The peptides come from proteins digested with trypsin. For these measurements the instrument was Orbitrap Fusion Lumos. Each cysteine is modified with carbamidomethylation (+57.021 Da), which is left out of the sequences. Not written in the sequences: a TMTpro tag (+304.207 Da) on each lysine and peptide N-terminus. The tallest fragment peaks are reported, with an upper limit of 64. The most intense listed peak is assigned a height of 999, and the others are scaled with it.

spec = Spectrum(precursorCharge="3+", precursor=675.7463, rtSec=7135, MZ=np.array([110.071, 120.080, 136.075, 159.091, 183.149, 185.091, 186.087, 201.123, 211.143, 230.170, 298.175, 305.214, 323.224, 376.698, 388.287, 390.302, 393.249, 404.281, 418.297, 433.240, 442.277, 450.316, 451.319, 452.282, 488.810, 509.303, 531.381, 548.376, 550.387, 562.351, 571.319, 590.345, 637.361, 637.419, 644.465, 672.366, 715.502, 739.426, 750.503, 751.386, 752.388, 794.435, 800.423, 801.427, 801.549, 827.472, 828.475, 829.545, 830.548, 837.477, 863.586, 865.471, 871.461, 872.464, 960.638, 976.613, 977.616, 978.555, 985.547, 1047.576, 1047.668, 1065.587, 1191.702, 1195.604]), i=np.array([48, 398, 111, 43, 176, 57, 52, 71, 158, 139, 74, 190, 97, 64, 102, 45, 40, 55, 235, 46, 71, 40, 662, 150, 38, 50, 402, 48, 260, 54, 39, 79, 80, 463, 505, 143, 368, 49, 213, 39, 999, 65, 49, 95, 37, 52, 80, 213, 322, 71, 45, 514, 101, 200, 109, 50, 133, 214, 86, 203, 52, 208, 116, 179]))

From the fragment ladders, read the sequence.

For precursor m/z 675.7463 and charge 3+: neutral mass 2024.217 Da.

y ions in order from the C-terminus, measured from water plus a proton (19.018):
y1 451.319: +432.301 = K(+304.21)
y2 550.387: +99.068 = V
y3 637.419: +87.032 = S
y4 750.503: +113.084 = L/I
y5 863.586: +113.083 = L/I
y6 960.638: +97.052 = P
y7 1047.668: +87.030 = S
Final y -> MH+: 977.56 = unidentified residues

Here is the b series, read from the N-terminus and starting from a proton (1.007):
b1 452.282: +451.275 = F with the terminal +304.21
b2 509.303: +57.021 = G
b3 637.361: +128.058 = Q
b4 752.388: +115.027 = D
b5 865.471: +113.083 = L/I
b6 978.555: +113.084 = L/I
b7 1065.587: +87.032 = S

Match: FGQDIISPLLSVK, calculated mass 2024.217 Da. These steps cannot tell L from I.

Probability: 0.99
Fragment matches: imm(F) 120.08 | internal PL-CO 183.15 | internal SP 185.09 | internal GQ 186.09 | internal IS 201.12 | internal PL 211.14 | internal ISP 298.18 | intact tag 305.21 | y1 451.32 | b1 452.28 | b2 509.30 | y2 550.39 | b3 637.36 | y3 637.42 | y4 750.50 | b4 752.39 | a5 837.48 | y5 863.59 | b5 865.47 | y6 960.64 | b6 978.56 | b7-H2O 1047.58 | y7 1047.67 | b7 1065.59